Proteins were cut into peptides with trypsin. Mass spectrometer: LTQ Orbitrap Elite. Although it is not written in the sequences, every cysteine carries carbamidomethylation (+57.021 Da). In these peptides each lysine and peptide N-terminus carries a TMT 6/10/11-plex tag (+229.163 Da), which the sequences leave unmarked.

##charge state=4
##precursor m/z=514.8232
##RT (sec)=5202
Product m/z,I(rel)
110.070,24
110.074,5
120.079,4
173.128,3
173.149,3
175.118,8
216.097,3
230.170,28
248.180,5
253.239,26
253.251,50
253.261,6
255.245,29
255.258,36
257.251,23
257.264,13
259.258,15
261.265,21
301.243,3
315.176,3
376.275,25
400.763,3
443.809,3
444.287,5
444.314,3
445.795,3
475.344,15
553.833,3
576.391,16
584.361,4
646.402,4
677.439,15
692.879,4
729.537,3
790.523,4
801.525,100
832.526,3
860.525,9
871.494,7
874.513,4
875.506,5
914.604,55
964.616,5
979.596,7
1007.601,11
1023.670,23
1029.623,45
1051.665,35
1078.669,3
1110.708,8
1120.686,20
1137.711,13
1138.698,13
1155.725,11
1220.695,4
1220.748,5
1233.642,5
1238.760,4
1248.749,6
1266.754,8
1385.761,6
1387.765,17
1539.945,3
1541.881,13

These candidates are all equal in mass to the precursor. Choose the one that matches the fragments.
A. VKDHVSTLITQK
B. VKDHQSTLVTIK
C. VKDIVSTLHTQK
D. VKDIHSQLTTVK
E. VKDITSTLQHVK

It is D, VKDIHSQLTTVK. The number of matched b and y ions is 2 for A, 2 for B, 3 for C, 10 for D and 4 for E.

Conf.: 99%
Marked peaks:
376.275 y1
475.344 y2
576.391 y3
677.439 y4
790.523 y5
801.525 b3
914.604 b4
1051.665 b5
1138.698 b6
1266.754 b7
1120.686 b6-H2O
1248.749 b7-H2O
301.243 a1
1023.670 a5
1110.708 a6
1238.760 a7
110.070 immonium H
230.170 tag ion